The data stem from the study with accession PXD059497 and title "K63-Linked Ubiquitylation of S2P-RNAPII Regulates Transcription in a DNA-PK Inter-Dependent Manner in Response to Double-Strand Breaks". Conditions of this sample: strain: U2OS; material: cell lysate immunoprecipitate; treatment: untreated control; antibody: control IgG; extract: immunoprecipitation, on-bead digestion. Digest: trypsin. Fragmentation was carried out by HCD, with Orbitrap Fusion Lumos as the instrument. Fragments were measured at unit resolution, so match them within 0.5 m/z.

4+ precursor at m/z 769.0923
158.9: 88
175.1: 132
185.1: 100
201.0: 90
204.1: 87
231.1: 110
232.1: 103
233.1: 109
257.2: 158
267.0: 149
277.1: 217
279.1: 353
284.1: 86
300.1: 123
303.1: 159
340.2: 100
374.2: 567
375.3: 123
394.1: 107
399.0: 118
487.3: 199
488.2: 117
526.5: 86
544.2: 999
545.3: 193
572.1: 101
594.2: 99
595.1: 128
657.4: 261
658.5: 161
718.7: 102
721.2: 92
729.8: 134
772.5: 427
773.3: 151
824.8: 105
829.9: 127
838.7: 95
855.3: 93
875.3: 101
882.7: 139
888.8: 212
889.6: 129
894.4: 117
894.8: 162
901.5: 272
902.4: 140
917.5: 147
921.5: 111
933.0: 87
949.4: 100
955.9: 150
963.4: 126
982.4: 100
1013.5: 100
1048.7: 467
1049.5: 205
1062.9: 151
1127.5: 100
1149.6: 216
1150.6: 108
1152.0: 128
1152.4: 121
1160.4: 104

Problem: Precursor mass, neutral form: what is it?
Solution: The calculation (m/z − 1.00728) × 4 returns 3072.340 Da.

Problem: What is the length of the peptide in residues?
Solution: Peptide length = 27 residues.

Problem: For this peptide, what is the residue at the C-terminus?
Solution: Arginine, R.

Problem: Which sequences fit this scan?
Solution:
#1 [+42.0106]-AYDDSVKKEDC[+57.0215]FDGDHTFEDIGLAAGR | secure, 99%

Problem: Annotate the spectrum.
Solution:
544.2  y6
374.2  y4
1048.7  y10
772.5  y8
901.5  y9
657.4  y7
277.1  b2
1149.6  y11
487.3  y5
545.3  y6 iso1
303.1  y3
773.3  y8 iso1
1062.9  y19^2
902.4  y9 iso1
729.8  y14^2
175.1  y1
375.3  y4 iso1
894.4  b15^2
1150.6  y11 iso1
232.1  y2
1013.5  b17^2
949.4  b8
1127.5  y20^2
594.2  b5

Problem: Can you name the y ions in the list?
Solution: y1, y2, y3, y4, y5, y6, y7, y8, y9, y10, y11, y14, y19 and y20.

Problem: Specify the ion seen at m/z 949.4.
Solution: The annotation at m/z 949.4 is b8, which stands for the first 8 residues (AYDDSVKK), charge 1+.

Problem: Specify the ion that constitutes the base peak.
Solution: The peak at m/z 544.2 is the ion y6, which here means the last 6 residues (GLAAGR), charge 1+.